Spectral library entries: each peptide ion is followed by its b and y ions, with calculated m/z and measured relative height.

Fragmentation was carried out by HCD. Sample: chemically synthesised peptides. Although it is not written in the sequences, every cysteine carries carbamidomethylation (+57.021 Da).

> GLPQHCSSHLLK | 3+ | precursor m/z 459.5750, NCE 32
147.113 (24) y1
171.113 (23) b2
187.144 (2) y3++
255.674 (2) y4++
260.197 (18) y2
373.281 (8) y3
422.721 (5) y7++
491.250 (44) y8++
510.340 (3) y4
555.280 (8) y9++
597.372 (4) y5
603.806 (100) y10++
684.404 (8) y6
844.435 (14) y7
981.493 (20) y8

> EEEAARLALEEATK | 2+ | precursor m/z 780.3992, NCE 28
147.113 (100) y1
248.160 (89) y2
259.092 (18) b2
319.198 (56) y3
448.240 (49) y4
556.783 (17) b10++
577.283 (21) y5
586.835 (38) y11++
621.304 (27) b11++
651.357 (74) y12++
656.823 (10) b12++
686.310 (9) b6
690.367 (21) y6
707.346 (13) b13++
715.878 (38) y13++
761.404 (13) y7
799.394 (14) b7
870.432 (33) b8
874.488 (15) y8
983.516 (46) b9
1112.558 (70) b10
1241.601 (70) b11
1312.638 (81) b12
1413.686 (53) b13

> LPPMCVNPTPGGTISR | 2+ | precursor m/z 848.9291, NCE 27
175.119 (6) y1
211.144 (16) b2
687.378 (9) y7
698.336 (6) b6
743.861 (16) y14++
792.387 (100) y15++
812.379 (6) b7
885.479 (14) y9
999.522 (9) y10
1098.590 (4) y11
1258.621 (6) y12
1389.661 (5) y13
1486.714 (34) y14

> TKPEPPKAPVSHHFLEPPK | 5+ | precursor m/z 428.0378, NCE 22
147.113 (15) y1
171.113 (24) y3++
244.166 (24) y2
316.183 (20) b9+++
341.218 (100) y3
349.206 (21) b10+++
365.710 (13) y6++
378.217 (8) b11+++
389.727 (38) b7++
423.903 (7) b12+++
425.245 (26) b8++
429.900 (47) y11+++
434.240 (15) y7++
453.579 (10) y12+++
469.589 (66) b13+++
470.261 (41) y4
502.769 (17) y8++
518.612 (65) b14+++
528.628 (18) y14+++
546.285 (56) y9++
553.298 (16) b5
556.307 (18) b15+++
583.345 (13) y5
599.321 (48) b16+++
603.993 (10) y16+++
635.351 (14) b12++
644.346 (13) y11++

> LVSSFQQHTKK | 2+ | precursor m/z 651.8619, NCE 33
147.113 (16) y1
213.160 (50) b2
275.208 (9) y2
300.192 (11) b3
376.255 (13) y3
387.224 (1) b4
458.754 (8) y7++
502.270 (12) y8++
513.314 (17) y4
545.786 (75) y9++
595.320 (21) y10++
641.373 (9) y5
662.351 (2) b6
769.432 (13) y6
790.409 (2) b7
916.500 (18) y7
927.468 (6) b8
1003.532 (20) y8
1028.516 (4) b9
1090.564 (100) y9
1156.611 (3) b10
1189.632 (6) y10

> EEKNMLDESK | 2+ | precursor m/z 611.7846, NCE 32
147.113 (61) y1
234.145 (100) y2
259.092 (7) b2
363.187 (29) y3
478.214 (54) y4
482.742 (50) y8++
501.230 (9) b4
547.263 (8) y9++
591.298 (50) y5
632.271 (6) b5
722.339 (42) y6
836.382 (66) y7
860.382 (10) b7
964.477 (29) y8
1076.456 (7) b9

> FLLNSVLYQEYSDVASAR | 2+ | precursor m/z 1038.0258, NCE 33
175.119 (15) y1
246.156 (6) y2
261.160 (40) b2
333.188 (12) y3
374.244 (6) b3
404.225 (15) y4
503.294 (28) y5
575.319 (6) b5
618.321 (6) y6
705.353 (12) y7
868.416 (35) y8
997.458 (31) y9
1125.517 (44) y10
1288.580 (95) y11
1401.664 (100) y12
1500.733 (16) y13
1587.765 (16) y14
1701.808 (13) y15

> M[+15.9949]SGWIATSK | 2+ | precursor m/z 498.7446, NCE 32
147.113 (35) y1
234.145 (40) y2
235.075 (48) b2
292.096 (14) b3
335.193 (51) y3
353.200 (5) y6++
406.230 (100) y4
478.175 (9) b4
519.314 (89) y5
591.260 (5) b5
705.393 (26) y6
762.414 (66) y7
849.446 (46) y8

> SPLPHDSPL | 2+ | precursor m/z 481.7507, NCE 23
132.102 (1) y1
185.092 (32) b2
229.155 (100) y2
298.176 (27) b3
316.187 (14) y3
324.161 (4) b6++
367.677 (12) b7++
389.708 (16) y7++
395.229 (1) b4
416.203 (37) b8++
431.214 (2) y4
438.235 (69) y8++
532.288 (6) b5
568.273 (7) y5
647.315 (23) b6
665.325 (80) y6
734.347 (71) b7
778.409 (37) y7
831.400 (1) b8
875.462 (4) y8

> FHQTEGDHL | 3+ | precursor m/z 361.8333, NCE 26
132.102 (7) y1
221.108 (4) y4++
257.624 (4) b4++
269.161 (46) y2
285.135 (91) b2
322.145 (10) b5++
384.188 (16) y3
413.193 (37) b3
441.209 (100) y4
468.712 (4) y8++
514.241 (29) b4
570.252 (18) y5

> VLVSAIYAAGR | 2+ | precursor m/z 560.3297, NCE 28
175.119 (2) y1
213.160 (83) b2
232.140 (4) y2
303.178 (5) y3
312.228 (10) b3
325.685 (1) y6++
361.203 (1) y7++
374.215 (13) y4
399.260 (3) b4
404.719 (1) y8++
454.253 (3) y9++
470.297 (6) b5
510.795 (1) y10++
537.278 (44) y5
583.381 (3) b6
650.362 (36) y6
721.399 (29) y7
746.445 (1) b7
808.431 (100) y8
817.482 (1) b8
907.500 (90) y9
1020.584 (7) y10

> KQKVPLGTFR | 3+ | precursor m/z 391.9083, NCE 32
175.119 (15) y1
193.132 (1) b3++
212.121 (1) y3++
242.666 (1) b4++
257.161 (6) b2
291.192 (5) b5++
322.187 (7) y2
345.700 (9) y6++
347.734 (1) b6++
385.256 (5) b3
423.235 (9) y3
480.257 (100) y4
484.324 (6) b4
581.377 (1) b5
593.341 (37) y5
690.393 (32) y6
789.462 (4) y7

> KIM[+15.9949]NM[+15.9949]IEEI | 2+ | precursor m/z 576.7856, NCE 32
132.102 (100) y1
261.145 (16) y2
325.654 (88) b5++
382.196 (9) b6++
389.222 (14) b3
503.265 (43) b4
503.271 (43) y4
650.300 (91) b5
650.307 (91) y5
763.384 (81) b6
892.427 (82) b7
1021.469 (51) b8